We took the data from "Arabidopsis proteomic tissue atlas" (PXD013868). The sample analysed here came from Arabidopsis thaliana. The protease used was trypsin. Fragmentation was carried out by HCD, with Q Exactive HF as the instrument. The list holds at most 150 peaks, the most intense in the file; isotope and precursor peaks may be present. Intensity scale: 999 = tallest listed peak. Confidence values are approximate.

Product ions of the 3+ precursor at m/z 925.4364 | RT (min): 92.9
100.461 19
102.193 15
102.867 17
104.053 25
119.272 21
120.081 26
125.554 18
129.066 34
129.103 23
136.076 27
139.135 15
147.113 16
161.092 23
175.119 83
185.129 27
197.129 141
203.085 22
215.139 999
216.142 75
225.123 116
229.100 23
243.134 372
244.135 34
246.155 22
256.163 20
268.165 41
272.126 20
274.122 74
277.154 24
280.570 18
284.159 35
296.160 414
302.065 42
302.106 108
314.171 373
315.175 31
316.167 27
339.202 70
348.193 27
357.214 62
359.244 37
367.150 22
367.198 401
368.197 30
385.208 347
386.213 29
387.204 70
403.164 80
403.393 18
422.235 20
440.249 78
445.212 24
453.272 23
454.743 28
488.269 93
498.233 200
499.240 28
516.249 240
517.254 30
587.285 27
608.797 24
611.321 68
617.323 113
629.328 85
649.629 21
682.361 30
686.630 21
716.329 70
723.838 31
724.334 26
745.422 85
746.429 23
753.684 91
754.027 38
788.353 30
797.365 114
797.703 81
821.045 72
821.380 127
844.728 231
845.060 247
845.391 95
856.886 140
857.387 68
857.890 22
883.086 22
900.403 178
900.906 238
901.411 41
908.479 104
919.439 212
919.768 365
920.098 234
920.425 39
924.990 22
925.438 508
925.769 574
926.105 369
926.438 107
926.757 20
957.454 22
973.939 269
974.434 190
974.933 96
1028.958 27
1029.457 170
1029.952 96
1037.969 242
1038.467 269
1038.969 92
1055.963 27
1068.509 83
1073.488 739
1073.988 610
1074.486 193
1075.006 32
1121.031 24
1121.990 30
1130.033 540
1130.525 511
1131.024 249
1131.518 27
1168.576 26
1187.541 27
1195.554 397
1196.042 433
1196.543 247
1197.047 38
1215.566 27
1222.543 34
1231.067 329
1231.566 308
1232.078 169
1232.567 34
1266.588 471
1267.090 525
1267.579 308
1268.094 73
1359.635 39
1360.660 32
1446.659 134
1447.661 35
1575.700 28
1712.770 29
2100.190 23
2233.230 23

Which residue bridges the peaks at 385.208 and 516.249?
The gap comes to 131.041. The residue that fits is methionine (M), residue mass 131.040.

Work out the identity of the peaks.
y1+ 175.119, y2+ 246.155, y3+ 359.244, y5+ 617.323, y6+ 745.422, y7+ 908.479, y7++ 454.743, y8+ 1068.509, y9+ 1215.566, y11+ 1359.635, y12+ 1446.659, y12++ 723.838, y13+ 1575.700, y13++ 788.353, y14+ 1712.770, y14++ 856.886, y15++ 900.403, y16++ 973.939, y17++ 1037.969, y18++ 1073.488, y19++ 1130.033, y20++ 1195.554, y21++ 1231.067, y21+++ 821.045, y22++ 1266.588, y22+++ 844.728, b2+ 243.134, b3+ 314.171, b4+ 385.208, b5+ 516.249, b6+ 629.328, y17-H2O++ 1028.958, y17-NH3++ 1029.457, y19-H2O++ 1121.031, y21-NH3++ 1222.543, b2-H2O+ 225.123, b3-H2O+ 296.160, b4-H2O+ 367.198, b5-H2O+ 498.233, b6-H2O+ 611.321, b7-H2O+ 682.361, a2+ 215.139, a4+ 357.214, parent-H2O+++ 919.439, parent+++ 925.438, internal IA 185.129, internal AM 203.085, internal IAA 256.163, internal AAM 274.122, internal AML 316.167, internal IAAM 387.204, Imm-M 104.053, Imm-F 120.081, Imm-Y 136.076, a2+ isotope 216.142, b2+ isotope 244.135, b3+ isotope 315.175, b4+ isotope 386.213, b5-H2O+ isotope 499.240, b5+ isotope 517.254, y12++ isotope 724.334, y6+ isotope 746.429, y21+++ isotope 821.380, y22+++ isotope 845.060, y22+++ 2nd isotope 845.391, y14++ isotope 857.387, y14++ 2nd isotope 857.890, y15++ isotope 900.906, y15++ 2nd isotope 901.411, parent-H2O+++ isotope 919.768, parent-H2O+++ 2nd isotope 920.098, parent-H2O+++ 3rd isotope 920.425, parent+++ isotope 925.769, parent+++ 2nd isotope 926.105, parent+++ 3rd isotope 926.438, y16++ isotope 974.434, y16++ 2nd isotope 974.933, y17-NH3++ isotope 1029.952, y17++ isotope 1038.467, y17++ 2nd isotope 1038.969, y18++ isotope 1073.988, y18++ 2nd isotope 1074.486, y19++ isotope 1130.525, y19++ 2nd isotope 1131.024, y19++ 3rd isotope 1131.518, y21++ isotope 1231.566, y22++ isotope 1267.090, y12+ isotope 1447.661

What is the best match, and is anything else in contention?
EIAAMLAQFSHESGSFC(+57.02)YKEEIAR - 99%